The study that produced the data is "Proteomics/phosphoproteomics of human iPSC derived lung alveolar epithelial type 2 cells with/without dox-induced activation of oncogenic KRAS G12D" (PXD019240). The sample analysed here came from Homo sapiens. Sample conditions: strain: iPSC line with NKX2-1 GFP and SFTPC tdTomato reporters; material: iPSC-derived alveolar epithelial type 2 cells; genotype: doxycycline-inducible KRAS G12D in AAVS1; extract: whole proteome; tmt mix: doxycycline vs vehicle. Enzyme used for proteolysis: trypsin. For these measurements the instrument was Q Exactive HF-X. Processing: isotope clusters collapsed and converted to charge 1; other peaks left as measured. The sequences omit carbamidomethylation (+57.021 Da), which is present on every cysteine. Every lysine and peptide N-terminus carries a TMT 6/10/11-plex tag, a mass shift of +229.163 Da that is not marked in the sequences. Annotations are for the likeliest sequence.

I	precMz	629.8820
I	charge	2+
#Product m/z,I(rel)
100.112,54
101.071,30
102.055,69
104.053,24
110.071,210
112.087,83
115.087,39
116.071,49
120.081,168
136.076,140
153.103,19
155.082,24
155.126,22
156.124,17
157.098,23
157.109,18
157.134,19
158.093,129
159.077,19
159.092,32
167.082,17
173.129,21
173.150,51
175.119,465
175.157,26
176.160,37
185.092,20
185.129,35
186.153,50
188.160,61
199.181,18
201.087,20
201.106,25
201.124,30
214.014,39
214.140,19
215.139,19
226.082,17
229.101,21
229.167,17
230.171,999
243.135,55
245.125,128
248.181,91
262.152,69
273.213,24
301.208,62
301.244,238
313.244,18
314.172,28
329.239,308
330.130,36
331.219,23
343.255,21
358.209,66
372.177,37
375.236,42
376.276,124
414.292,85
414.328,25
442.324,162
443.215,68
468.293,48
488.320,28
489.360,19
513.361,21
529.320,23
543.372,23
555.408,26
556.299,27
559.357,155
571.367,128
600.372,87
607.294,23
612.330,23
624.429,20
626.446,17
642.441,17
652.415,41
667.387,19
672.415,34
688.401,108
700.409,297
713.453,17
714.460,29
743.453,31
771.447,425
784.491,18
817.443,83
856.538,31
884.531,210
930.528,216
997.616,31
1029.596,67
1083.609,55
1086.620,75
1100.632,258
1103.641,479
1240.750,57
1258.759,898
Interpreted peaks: 175.119 y1 | 262.152 y2 | 375.236 y3 | 488.320 y4 | 559.357 y5 | 688.401 y6 | 817.443 y7 | 930.528 y8 | 329.239 b1 | 442.324 b2 | 571.367 b3 | 700.409 b4 | 771.447 b5 | 884.531 b6 | 997.616 b7 | 157.109 y1-H2O | 158.093 y1-NH3 | 245.125 y2-NH3 | 358.209 y3-NH3 | 301.244 a1 | 414.328 a2 | 543.372 a3 | 672.415 a4 | 743.453 a5 | 856.538 a6 | 1258.759 p | 314.172 int. EAL | 330.130 int. EEA | 372.177 int. LEE | 443.215 int. LEEA | 102.055 imm E | 112.087 imm R-NH3 | 230.171 tag ion
Likeliest peptide: VLEEALLSR
Conf.: 99%
Not ruled out: nothing close
Modifications: only the fixed ones
Explained intensity: 62%
Protein: A-kinase anchor protein 1, mitochondrial (AKAP1, Q92667)
Observed mass: 1257.749 Da